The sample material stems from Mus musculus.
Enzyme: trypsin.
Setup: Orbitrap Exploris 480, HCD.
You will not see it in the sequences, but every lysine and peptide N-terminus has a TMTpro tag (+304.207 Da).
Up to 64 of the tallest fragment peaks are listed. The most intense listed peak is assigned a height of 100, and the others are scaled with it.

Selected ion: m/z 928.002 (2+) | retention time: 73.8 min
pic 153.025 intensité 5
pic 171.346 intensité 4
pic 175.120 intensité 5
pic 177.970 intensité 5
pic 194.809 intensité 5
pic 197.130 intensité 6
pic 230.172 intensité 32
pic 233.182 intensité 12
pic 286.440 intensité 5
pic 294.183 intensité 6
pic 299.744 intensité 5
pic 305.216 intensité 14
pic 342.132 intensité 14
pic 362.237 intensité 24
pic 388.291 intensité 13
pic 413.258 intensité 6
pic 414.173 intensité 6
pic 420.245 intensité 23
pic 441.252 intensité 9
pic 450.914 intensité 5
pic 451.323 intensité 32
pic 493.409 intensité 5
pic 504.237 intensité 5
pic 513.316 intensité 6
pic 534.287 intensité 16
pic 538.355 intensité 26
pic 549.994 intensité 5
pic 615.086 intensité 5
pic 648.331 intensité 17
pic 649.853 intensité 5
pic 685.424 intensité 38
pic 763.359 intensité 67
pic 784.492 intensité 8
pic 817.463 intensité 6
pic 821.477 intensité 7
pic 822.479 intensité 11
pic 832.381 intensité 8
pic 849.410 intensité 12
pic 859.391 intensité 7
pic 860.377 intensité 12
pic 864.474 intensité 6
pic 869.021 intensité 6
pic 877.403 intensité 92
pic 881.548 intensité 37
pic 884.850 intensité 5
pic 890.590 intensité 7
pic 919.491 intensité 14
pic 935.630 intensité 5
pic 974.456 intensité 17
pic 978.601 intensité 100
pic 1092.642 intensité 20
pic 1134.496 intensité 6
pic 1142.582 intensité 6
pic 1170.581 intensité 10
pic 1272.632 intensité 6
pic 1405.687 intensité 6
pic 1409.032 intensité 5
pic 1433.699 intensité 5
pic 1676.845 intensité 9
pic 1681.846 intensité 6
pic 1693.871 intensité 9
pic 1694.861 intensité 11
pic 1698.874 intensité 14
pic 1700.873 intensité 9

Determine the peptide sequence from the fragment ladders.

Precursor m/z = 928.002, charge = 2+, neutral mass = 1853.989 Da.

y ions in order from the C-terminus, measured from water plus a proton (19.018):
y1 451.323: +432.305 = K(+304.21)
y2 538.355: +87.032 = S
y3 685.424: +147.069 = F
y4 784.492: +99.068 = V
y5 881.548: +97.056 = P
y6 978.601: +97.053 = P
y7 1092.642: +114.041 = N
Between the last y ion and the whole peptide (MH+): 762.35 = residues not identified by this step

From a start of one proton (1.007), the b ions read from the N-terminal end:
b1 420.245: +419.238 = D with the terminal +304.21
b2 534.287: +114.042 = N
b3 648.331: +114.044 = N
b4 763.359: +115.028 = D
b5 877.403: +114.044 = N
b6 974.456: +97.053 = P
b8 1170.581: +196.125 = possibly P + V (order not shown)
Beyond the last b ion, up to the whole peptide (MH+, less water): 666.41 = residues not identified by this step

Peptide matched to the spectrum: DNNDNPPVFSK, computed mass 1853.977 Da.

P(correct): 99%
Assigned peaks: 197.130 int. PV, 294.183 int. PPV, 305.216 tag ion, 420.245 b1, 441.252 int. PPVF, 451.323 y1, 534.287 b2, 538.355 y2, 648.331 b3, 685.424 y3, 763.359 b4, 784.492 y4, 849.410 a5, 859.391 b5-H2O, 860.377 b5-NH3, 877.403 b5, 881.548 y5, 919.491 prec-NH3^2+, 974.456 b6, 978.601 y6, 1092.642 y7, 1142.582 a8, 1170.581 b8